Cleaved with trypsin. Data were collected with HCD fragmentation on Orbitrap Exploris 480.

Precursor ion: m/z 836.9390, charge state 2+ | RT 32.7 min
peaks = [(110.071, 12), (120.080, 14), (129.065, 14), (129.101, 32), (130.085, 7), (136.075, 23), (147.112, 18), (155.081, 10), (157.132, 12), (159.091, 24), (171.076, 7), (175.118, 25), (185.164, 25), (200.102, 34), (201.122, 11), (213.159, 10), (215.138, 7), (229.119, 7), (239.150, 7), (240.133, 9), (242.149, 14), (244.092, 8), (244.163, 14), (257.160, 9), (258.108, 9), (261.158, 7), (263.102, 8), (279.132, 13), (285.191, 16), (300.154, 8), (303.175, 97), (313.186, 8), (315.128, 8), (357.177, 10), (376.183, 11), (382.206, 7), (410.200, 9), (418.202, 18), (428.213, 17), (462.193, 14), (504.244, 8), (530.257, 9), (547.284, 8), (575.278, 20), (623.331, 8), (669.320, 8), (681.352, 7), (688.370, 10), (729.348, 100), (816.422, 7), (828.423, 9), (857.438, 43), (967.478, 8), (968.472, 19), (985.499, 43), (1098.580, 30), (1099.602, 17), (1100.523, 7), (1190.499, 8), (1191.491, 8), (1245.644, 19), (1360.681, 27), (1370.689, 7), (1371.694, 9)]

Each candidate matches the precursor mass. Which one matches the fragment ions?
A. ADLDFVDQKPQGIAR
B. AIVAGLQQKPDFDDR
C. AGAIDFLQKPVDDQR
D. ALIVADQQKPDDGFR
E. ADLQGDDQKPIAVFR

AGAIDFLQKPVDDQR (C).

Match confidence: confident
Peaks accounted for:
y1	175.12
y2	303.18
y3	418.20
y6	729.35
y7	857.44
y8	985.50
y9	1098.58
y10	1245.64
y10 2+	623.33
y11	1360.68
b2	129.07
b3	200.10
b4	313.19
b5	428.21
b6	575.28
b7	688.37
b8	816.42
b13	1370.69
y8-H2O	967.48
y8-NH3	968.47
b5-H2O	410.20
a4	285.19
a6	547.28
p-NH3 2+	828.42
int ID-CO	201.12
int ID	229.12
int LQ	242.15
int DQ	244.09
int QK	257.16
int FL	261.16
int DF	263.10
int AID	300.15
int GAID	357.18
int IDF	376.18
int DFLQ	504.24
immonium F	120.08
b13 isotope	1371.69